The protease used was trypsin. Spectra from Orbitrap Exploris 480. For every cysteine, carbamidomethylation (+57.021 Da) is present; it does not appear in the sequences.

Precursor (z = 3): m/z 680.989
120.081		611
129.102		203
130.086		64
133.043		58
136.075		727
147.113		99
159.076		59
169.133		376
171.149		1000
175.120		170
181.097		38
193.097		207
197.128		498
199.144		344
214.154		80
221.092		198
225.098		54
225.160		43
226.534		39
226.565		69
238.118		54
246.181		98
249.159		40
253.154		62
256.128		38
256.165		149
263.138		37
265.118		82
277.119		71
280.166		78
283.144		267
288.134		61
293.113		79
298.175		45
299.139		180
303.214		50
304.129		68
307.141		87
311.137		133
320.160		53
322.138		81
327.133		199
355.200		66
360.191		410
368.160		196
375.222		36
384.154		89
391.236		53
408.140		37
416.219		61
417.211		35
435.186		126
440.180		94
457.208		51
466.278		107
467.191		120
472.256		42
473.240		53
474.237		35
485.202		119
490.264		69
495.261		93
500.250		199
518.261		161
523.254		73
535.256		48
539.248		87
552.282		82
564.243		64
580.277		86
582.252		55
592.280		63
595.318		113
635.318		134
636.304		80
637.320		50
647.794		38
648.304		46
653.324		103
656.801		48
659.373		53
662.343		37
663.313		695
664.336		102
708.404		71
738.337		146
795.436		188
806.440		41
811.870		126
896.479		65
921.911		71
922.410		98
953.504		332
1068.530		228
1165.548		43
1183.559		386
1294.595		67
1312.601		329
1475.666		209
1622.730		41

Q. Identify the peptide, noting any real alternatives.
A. VVGYFYEDDGTSLEYKR [almost certain, 99%]

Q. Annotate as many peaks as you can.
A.
| m/z | ion |
|---|---|
| 120.081 | immonium F |
| 136.075 | immonium Y |
| 159.076 | int(GT) |
| 171.149 | a2 |
| 175.120 | y1 |
| 193.097 | int(GY-CO) |
| 199.144 | b2 |
| 221.092 | int(GY) |
| 256.165 | b3 |
| 265.118 | int(YE-CO) |
| 283.144 | int(YF-CO) |
| 293.113 | int(YE) |
| 303.214 | y2 |
| 311.137 | int(YF) |
| 320.160 | int(VGY) |
| 368.160 | int(GYF) |
| 408.140 | int(YED) |
| 440.180 | int(FYE) |
| 466.278 | y3 |
| 592.280 | y10 2+ |
| 595.318 | y4 |
| 647.794 | y11-H2O 2+ |
| 656.801 | y11 2+ |
| 708.404 | y5 |
| 738.337 | y12 2+ |
| 795.436 | y6 |
| 811.870 | y13 2+ |
| 896.479 | y7 |
| 921.911 | y15 2+ |
| 922.410 | y15 2+ isotope |
| 953.504 | y8 |
| 1068.530 | y9 |
| 1165.548 | y10-H2O |
| 1183.559 | y10 |
| 1294.595 | y11-H2O |
| 1312.601 | y11 |
| 1475.666 | y12 |
| 1622.730 | y13 |

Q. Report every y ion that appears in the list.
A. y1, y2, y3, y4, y5, y6, y7, y8, y9, y10, y11, y12, y13 and y15.